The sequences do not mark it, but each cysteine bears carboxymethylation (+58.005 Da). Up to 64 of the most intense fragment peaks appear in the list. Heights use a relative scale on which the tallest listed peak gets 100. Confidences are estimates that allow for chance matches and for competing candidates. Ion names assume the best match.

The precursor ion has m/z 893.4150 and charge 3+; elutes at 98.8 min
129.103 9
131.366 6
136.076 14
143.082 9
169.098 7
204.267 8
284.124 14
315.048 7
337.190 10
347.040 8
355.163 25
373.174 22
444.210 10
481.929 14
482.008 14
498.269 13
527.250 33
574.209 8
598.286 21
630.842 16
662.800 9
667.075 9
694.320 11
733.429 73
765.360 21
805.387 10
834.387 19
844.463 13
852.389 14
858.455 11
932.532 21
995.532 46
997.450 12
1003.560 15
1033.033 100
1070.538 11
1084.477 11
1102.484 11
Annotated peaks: 733.429 (y7); 932.532 (y9); 1003.560 (y10); 694.320 (b7); 765.360 (b8); 852.389 (b9); 1102.484 (b11); 129.103 (y1-H2O); 844.463 (y8-NH3); 834.387 (b9-H2O); 997.450 (b10-H2O); 1084.477 (b11-H2O); 136.076 (immonium Y)
Matches:
* [Formyl]-VVHASGDASYSAGDSGDAAAQPAFTGIK (0.30)
* VVHAS[Formyl]GDASYSAGDSGDAAAQPAFTGIK (0.05)
Localization is not certain.
Precursor neutral mass: 2677.223 Da

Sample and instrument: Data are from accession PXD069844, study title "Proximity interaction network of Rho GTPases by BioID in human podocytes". The sample material stems from Homo sapiens. Conditions of this sample: material: immortalized podocytes, streptavidin pulldown; treatment: BioID bait Cdc42; genotype: wild type. Digested with trypsin. The peptides were measured on Orbitrap Fusion.